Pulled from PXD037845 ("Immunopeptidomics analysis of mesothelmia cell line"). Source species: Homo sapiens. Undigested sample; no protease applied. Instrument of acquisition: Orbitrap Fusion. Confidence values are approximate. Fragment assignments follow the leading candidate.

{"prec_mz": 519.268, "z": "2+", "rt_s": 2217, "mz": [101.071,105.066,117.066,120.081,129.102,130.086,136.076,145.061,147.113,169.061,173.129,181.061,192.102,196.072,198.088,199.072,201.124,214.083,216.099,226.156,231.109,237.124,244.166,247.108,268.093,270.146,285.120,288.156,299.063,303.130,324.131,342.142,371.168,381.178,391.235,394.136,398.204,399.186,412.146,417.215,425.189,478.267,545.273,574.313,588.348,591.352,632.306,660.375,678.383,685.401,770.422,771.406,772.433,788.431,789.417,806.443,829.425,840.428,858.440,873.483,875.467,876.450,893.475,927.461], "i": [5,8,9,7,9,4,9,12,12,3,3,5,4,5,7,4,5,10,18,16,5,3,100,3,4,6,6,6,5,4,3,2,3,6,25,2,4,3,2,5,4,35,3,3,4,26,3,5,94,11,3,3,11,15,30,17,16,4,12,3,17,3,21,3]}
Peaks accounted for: 101.07 -> imm Q | 117.07 -> a2 | 120.08 -> imm F | 129.10 -> y1-H2O | 130.09 -> y1-NH3 | 145.06 -> b2 | 147.11 -> y1 | 173.13 -> internal SL-CO | 198.09 -> internal SQ-H2O | 201.12 -> internal SL | 214.08 -> b3-H2O | 216.10 -> internal SQ | 226.16 -> y2-H2O | 244.17 -> y2 | 270.15 -> internal SLS-H2O | 285.12 -> internal SSQ-H2O | 288.16 -> internal SLS | 303.13 -> internal SSQ | 342.14 -> b4-H2O | 391.24 -> y3 | 478.27 -> y4 | 591.35 -> y5 | 660.38 -> y6-H2O | 678.38 -> y6 | 788.43 -> y7-H2O | 789.42 -> y7-NH3 | 806.44 -> y7 | 875.47 -> y8-H2O | 876.45 -> y8-NH3 | 893.48 -> y8
Ranking: {"GSSQSLSFPK": "almost certain, 99%"}
Mods: none
Elemental formula: C45H72N12O16
Theoretical neutral mass: 1036.5189 Da
Backbone bonds with an ion: 8 of 9
From protein: BLOC-2 complex member HPS5 (HPS5, Q9UPZ3)
Taxon: Homo sapiens
Precursor neutral mass: 1036.521 Da
Residues the ladder does not order: G1-S2
Likely co-fragmented peptide: YTSPNVRSL (2+), giving 588.35 -> y5 | 685.40 -> y6 | 772.43 -> y7 | 873.48 -> y8